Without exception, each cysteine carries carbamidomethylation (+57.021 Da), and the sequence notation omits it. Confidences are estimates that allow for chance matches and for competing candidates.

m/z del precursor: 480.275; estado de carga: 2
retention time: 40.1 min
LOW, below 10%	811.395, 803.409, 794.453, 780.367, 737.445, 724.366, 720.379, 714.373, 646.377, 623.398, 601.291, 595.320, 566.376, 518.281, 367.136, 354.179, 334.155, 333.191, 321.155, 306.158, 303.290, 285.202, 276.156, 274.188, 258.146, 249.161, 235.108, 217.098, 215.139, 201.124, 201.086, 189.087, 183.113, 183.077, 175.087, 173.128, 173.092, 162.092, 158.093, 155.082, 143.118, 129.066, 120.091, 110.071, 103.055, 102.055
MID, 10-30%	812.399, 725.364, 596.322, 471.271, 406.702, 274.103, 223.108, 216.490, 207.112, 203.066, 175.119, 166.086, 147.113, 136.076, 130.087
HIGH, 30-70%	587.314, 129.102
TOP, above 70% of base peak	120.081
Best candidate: EALKLEEK (0.85)
PTMs: none; Elemental formula: C42H74N10O15; Bonds covered: 5 of 7; Measured neutral mass: 958.535 Da; Order not shown by the fragments: E1-A2, L5-E6
Assigned peaks:
102.055 a1
129.102 y1-H2O
130.087 y1-NH3
147.113 y1
173.092 a2
183.077 b2-H2O
201.086 b2
258.146 y2-H2O
276.156 y2
471.271 prec-H2O^2
518.281 y4
646.377 y5

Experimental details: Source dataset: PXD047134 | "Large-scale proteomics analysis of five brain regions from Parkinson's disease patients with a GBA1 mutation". Species sampled: Homo sapiens. Sample details: material: brain tissue; clinical group: control. Enzyme used for proteolysis: trypsin. Precursors were fragmented using HCD; instrument: Q Exactive HF.